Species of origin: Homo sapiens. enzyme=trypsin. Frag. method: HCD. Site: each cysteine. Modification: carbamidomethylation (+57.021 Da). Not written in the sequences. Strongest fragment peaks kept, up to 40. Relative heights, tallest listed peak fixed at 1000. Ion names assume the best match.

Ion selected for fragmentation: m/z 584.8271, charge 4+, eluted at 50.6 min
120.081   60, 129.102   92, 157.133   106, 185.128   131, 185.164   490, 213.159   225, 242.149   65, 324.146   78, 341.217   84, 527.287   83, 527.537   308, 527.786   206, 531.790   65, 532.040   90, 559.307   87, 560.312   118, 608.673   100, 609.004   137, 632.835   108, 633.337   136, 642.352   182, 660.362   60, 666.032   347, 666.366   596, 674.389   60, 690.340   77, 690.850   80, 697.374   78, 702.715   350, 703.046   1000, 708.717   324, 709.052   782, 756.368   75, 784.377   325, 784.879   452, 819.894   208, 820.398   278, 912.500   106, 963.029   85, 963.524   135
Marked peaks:
* 674.389 = y(5)
* 912.500 = y(16) 2+
* 608.673 = y(16) 3+
* 963.029 = y(17) 2+ +T
* 642.352 = y(17) 3+
* 666.032 = y(18) 3+ +A
* 708.717 = y(19) 3+ +Q
* 531.790 = y(19) 4+
* 213.159 = b(2) +VI
* 341.217 = b(3) +Q
* 185.164 = a(2)
* 120.081 = immonium F
* 532.040 = y(19) 4+ iso1
* 609.004 = y(16) 3+ iso1
* 666.366 = y(18) 3+ iso1
* 709.052 = y(19) 3+ iso1
* 963.524 = y(17) 2+ iso1
Proposed peptides:
* VIQATGGGAYKFKDLIEEKLR | 90%
Modifications: none | Calculated mass: 2335.2900 Da | Mass error: -4.6 ppm | Matched intensity: 46% | Protein: 4'-phosphopantetheine phosphatase (PANK4, Q9NVE7) | Location: 119-139